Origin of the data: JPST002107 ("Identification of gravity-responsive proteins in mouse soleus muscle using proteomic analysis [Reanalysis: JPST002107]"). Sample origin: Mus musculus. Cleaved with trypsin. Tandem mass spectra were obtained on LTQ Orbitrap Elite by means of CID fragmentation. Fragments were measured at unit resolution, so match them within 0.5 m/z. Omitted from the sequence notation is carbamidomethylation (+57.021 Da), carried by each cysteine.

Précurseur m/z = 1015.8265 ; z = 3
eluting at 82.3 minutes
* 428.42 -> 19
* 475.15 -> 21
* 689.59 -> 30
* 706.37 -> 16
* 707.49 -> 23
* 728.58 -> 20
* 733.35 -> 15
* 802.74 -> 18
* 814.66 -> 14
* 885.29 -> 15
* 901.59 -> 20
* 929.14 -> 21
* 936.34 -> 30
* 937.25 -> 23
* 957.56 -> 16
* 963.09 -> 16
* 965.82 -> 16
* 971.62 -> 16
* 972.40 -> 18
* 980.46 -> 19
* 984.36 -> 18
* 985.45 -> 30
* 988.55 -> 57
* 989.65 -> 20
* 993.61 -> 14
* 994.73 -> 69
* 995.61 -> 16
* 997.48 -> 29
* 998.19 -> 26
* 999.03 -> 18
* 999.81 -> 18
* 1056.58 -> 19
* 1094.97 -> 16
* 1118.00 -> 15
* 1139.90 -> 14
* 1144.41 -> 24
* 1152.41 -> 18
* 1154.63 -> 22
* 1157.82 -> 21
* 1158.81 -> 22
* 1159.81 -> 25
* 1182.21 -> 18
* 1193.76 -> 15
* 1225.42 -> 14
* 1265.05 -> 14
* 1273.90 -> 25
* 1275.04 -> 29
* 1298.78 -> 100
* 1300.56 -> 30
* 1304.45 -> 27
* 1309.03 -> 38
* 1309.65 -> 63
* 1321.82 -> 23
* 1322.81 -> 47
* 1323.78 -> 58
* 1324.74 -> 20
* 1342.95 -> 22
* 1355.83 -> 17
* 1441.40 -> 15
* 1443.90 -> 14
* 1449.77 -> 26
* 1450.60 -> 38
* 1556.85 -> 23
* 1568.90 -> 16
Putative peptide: no peptide assigned